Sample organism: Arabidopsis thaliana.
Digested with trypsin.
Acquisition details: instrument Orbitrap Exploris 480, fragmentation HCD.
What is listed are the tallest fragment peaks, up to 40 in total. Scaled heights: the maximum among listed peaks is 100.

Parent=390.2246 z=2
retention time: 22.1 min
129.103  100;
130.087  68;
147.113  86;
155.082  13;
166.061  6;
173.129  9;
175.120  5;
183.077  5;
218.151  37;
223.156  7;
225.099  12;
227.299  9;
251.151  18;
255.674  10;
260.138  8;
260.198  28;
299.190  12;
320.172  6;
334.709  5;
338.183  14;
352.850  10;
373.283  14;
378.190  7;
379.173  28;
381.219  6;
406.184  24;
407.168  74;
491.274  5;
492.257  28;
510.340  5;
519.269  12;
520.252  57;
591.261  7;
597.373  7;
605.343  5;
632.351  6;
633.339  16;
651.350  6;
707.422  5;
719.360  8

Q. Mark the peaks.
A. 147.113: y1, 260.198: y2, 373.283: y3, 510.340: y4, 255.674: y4++, 597.373: y5, 299.190: y5++, 334.709: y6++, 183.077: b2, 407.168: b4, 520.252: b5, 633.339: b6, 129.103: y1-H2O, 130.087: y1-NH3, 155.082: a2, 379.173: a4, 492.257: a5, 605.343: a6, 381.219: p-H2O++, 223.156: int(HL-CO), 225.099: int(SH), 251.151: int(HL), 320.172: int(SHL-H2O), 338.183: int(SHL)

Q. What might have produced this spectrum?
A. [Gln->pyro-Glu]-QASHLLK (0.99)

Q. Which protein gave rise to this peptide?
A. Glyceraldehyde-3-phosphate dehydrogenase GAPA1, chloroplastic (GAPA1, P25856), residues 101 to 107; it is shared, with other genes numbering 3.

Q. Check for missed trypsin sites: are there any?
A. There are none.